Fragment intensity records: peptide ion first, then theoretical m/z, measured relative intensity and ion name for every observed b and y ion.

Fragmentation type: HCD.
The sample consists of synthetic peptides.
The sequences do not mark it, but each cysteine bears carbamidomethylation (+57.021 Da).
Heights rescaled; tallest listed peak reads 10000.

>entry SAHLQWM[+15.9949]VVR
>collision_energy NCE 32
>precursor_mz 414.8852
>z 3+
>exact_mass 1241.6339
| mz | norm. int. | ion |
| :--- | :--- | :--- |
| 159.076 | 562 | b2 |
| 175.119 | 3899 | y1 |
| 187.132 | 100 | y3^2+ |
| 274.187 | 3557 | y2 |
| 296.135 | 5098 | b3 |
| 362.182 | 392 | b6^2+ |
| 373.256 | 10000 | y3 |
| 409.219 | 2739 | b4 |
| 435.700 | 112 | b7^2+ |
| 520.291 | 3193 | y4 |
| 534.768 | 134 | b9^2+ |
| 537.278 | 3816 | b5 |
| 542.790 | 70 | y8^2+ |
| 706.370 | 735 | y5 |
| 723.357 | 1231 | b6 |
| 834.429 | 98 | y6 |
| 870.393 | 166 | b7 |
| 947.513 | 85 | y7 |

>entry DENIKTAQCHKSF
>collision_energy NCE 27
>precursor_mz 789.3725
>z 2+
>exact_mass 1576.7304
| mz | norm. int. | ion |
| :--- | :--- | :--- |
| 245.077 | 756 | b2 |
| 359.120 | 2612 | b3 |
| 381.213 | 1562 | y3 |
| 472.204 | 1294 | b4 |
| 518.272 | 656 | y4 |
| 553.774 | 714 | y9^2+ |
| 610.316 | 541 | y10^2+ |
| 663.317 | 10000 | b11^2+ |
| 667.338 | 1407 | y11^2+ |
| 678.303 | 547 | y5 |
| 701.346 | 459 | b6 |
| 706.833 | 3291 | b12^2+ |
| 731.859 | 2108 | y12^2+ |
| 877.398 | 591 | y7 |
| 978.446 | 1904 | y8 |
| 1106.541 | 1595 | y9 |
| 1197.532 | 820 | b10 |
| 1219.625 | 226 | y10 |

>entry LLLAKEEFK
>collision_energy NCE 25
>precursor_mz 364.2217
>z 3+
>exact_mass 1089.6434
| mz | norm. int. | ion |
| :--- | :--- | :--- |
| 147.113 | 1317 | y1 |
| 227.175 | 2676 | b2 |
| 294.181 | 2047 | y2 |
| 340.259 | 102 | b3 |
| 340.684 | 1227 | y5^2+ |
| 376.203 | 2515 | y6^2+ |
| 423.224 | 367 | y3 |
| 432.745 | 10000 | y7^2+ |
| 489.287 | 4932 | y8^2+ |
| 552.266 | 1548 | y4 |
| 680.361 | 3025 | y5 |
| 751.398 | 5361 | y6 |
| 864.483 | 621 | y7 |

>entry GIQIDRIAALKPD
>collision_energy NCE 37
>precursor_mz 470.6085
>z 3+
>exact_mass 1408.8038
| mz | norm. int. | ion |
| :--- | :--- | :--- |
| 134.045 | 23 | y1 |
| 171.113 | 824 | b2 |
| 231.098 | 10000 | y2 |
| 299.171 | 302 | b3 |
| 359.193 | 561 | y3 |
| 434.256 | 13 | b8^2+ |
| 442.272 | 84 | y8^2+ |
| 472.277 | 88 | y4 |
| 499.785 | 143 | y9^2+ |
| 543.314 | 118 | y5 |
| 556.327 | 129 | y10^2+ |
| 614.351 | 60 | y6 |
| 620.356 | 76 | y11^2+ |
| 683.383 | 153 | b6 |
| 796.468 | 19 | b7 |
| 883.536 | 101 | y8 |
| 998.563 | 21 | y9 |

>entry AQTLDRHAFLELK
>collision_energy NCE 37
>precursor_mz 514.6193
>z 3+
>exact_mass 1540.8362
| mz | norm. int. | ion |
| :--- | :--- | :--- |
| 147.113 | 10000 | y1 |
| 200.103 | 4407 | b2 |
| 260.197 | 7222 | y2 |
| 301.151 | 668 | b3 |
| 389.239 | 1027 | y3 |
| 411.714 | 1500 | b7^2+ |
| 447.233 | 2327 | b8^2+ |
| 502.324 | 1199 | y4 |
| 507.298 | 1088 | y8^2+ |
| 520.767 | 1901 | b9^2+ |
| 564.812 | 751 | y9^2+ |
| 577.309 | 677 | b10^2+ |
| 621.354 | 1324 | y10^2+ |
| 649.392 | 1244 | y5 |
| 671.878 | 3508 | y11^2+ |
| 685.363 | 712 | b6 |
| 698.373 | 346 | b12^2+ |
| 720.429 | 687 | y6 |
| 822.422 | 459 | b7 |
| 893.459 | 332 | b8 |

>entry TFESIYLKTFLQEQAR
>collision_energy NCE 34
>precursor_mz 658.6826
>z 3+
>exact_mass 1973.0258
| mz | norm. int. | ion |
| :--- | :--- | :--- |
| 175.119 | 1209 | y1 |
| 246.156 | 500 | y2 |
| 249.123 | 7559 | b2 |
| 316.162 | 106 | y5^2+ |
| 372.704 | 94 | y6^2+ |
| 374.215 | 1525 | y3 |
| 378.166 | 1023 | b3 |
| 503.257 | 2462 | y4 |
| 560.809 | 2781 | y9^2+ |
| 617.351 | 1215 | y10^2+ |
| 631.316 | 4253 | y5 |
| 698.883 | 2008 | y11^2+ |
| 741.345 | 118 | b6 |
| 744.400 | 3828 | y6 |
| 755.425 | 735 | y12^2+ |
| 798.941 | 1521 | y13^2+ |
| 863.462 | 2969 | y14^2+ |
| 891.468 | 4597 | y7 |
| 936.996 | 302 | y15^2+ |
| 982.524 | 175 | b8 |
| 992.516 | 10000 | y8 |
| 1083.572 | 181 | b9 |
| 1120.611 | 5210 | y9 |
| 1233.695 | 1984 | y10 |
| 1396.758 | 1127 | y11 |

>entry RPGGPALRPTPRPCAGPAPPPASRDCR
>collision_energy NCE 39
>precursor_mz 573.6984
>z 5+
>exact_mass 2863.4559
| mz | norm. int. | ion |
| :--- | :--- | :--- |
| 175.119 | 1743 | y1 |
| 233.132 | 1041 | b5^2+ |
| 254.161 | 259 | b2 |
| 325.193 | 279 | b7^2+ |
| 335.150 | 10000 | y2 |
| 352.507 | 687 | y9^3+ |
| 368.204 | 1273 | b4 |
| 403.243 | 2377 | b8^2+ |
| 419.583 | 488 | b12^3+ |
| 431.203 | 378 | y7^2+ |
| 450.177 | 484 | y3 |
| 479.730 | 1168 | y8^2+ |
| 502.293 | 857 | b10^2+ |
| 505.277 | 560 | b14^3+ |
| 528.256 | 3943 | y9^2+ |
| 528.956 | 475 | b15^3+ |
| 536.294 | 2164 | b6 |
| 547.963 | 4573 | b16^3+ |
| 563.775 | 738 | y10^2+ |
| 603.993 | 8574 | b18^3+ |
| 612.301 | 1168 | y11^2+ |
| 621.302 | 647 | y17^3+ |
| 640.812 | 812 | y12^2+ |
| 649.378 | 843 | b7 |
| 676.330 | 986 | y13^2+ |
| 687.335 | 3018 | y19^3+ |
| 756.346 | 432 | y14^2+ |
| 804.872 | 813 | y15^2+ |
| 861.400 | 552 | y7 |
| 958.452 | 512 | y8 |

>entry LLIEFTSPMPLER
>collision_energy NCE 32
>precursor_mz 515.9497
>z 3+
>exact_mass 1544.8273
| mz | norm. int. | ion |
| :--- | :--- | :--- |
| 175.119 | 1207 | y1 |
| 227.175 | 1978 | b2 |
| 257.653 | 1522 | y4^2+ |
| 304.162 | 271 | y2 |
| 340.259 | 192 | b3 |
| 371.699 | 648 | y6^2+ |
| 417.246 | 629 | y3 |
| 469.302 | 176 | b4 |
| 514.298 | 10000 | y4 |
| 645.339 | 1042 | y5 |
| 742.392 | 3281 | y6 |
| 930.471 | 110 | y8 |
| 1077.540 | 110 | y9 |

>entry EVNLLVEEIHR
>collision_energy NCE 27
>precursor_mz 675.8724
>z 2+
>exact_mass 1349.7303
| mz | norm. int. | ion |
| :--- | :--- | :--- |
| 175.119 | 1041 | y1 |
| 229.118 | 884 | b2 |
| 312.178 | 1096 | y2 |
| 343.161 | 4097 | b3 |
| 391.711 | 78 | y6^2+ |
| 425.262 | 826 | y3 |
| 448.253 | 396 | y7^2+ |
| 456.245 | 2925 | b4 |
| 504.795 | 345 | y8^2+ |
| 554.305 | 1422 | y4 |
| 561.817 | 2367 | y9^2+ |
| 569.329 | 1368 | b5 |
| 611.351 | 399 | y10^2+ |
| 668.398 | 441 | b6 |
| 683.347 | 5864 | y5 |
| 782.416 | 10000 | y6 |
| 797.440 | 135 | b7 |
| 895.500 | 7578 | y7 |
| 926.483 | 158 | b8 |
| 1008.584 | 1725 | y8 |
| 1039.567 | 65 | b9 |
| 1122.627 | 2189 | y9 |
| 1176.626 | 227 | b10 |

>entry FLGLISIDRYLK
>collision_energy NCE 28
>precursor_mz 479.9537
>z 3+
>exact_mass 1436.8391
| mz | norm. int. | ion |
| :--- | :--- | :--- |
| 147.113 | 620 | y1 |
| 261.160 | 1121 | b2 |
| 447.756 | 371 | y7^2+ |
| 504.298 | 1742 | y8^2+ |
| 560.840 | 347 | y9^2+ |
| 579.361 | 465 | y4 |
| 589.351 | 10000 | y10^2+ |
| 645.893 | 2222 | y11^2+ |
| 694.388 | 405 | y5 |
| 894.504 | 1236 | y7 |
| 1007.588 | 543 | y8 |

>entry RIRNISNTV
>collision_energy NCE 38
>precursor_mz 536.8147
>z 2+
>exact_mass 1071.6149
| mz | norm. int. | ion |
| :--- | :--- | :--- |
| 118.086 | 3682 | y1 |
| 219.134 | 10000 | y2 |
| 270.192 | 669 | b2 |
| 270.672 | 8623 | b4^2+ |
| 327.214 | 1786 | b5^2+ |
| 370.730 | 3691 | b6^2+ |
| 426.294 | 1565 | b3 |
| 427.751 | 8862 | b7^2+ |
| 478.275 | 6519 | b8^2+ |
| 540.336 | 1042 | b4 |
| 653.421 | 1278 | b5 |
| 740.453 | 2084 | b6 |
| 803.437 | 2820 | y7 |
| 854.495 | 1716 | b7 |
| 916.521 | 2922 | y8 |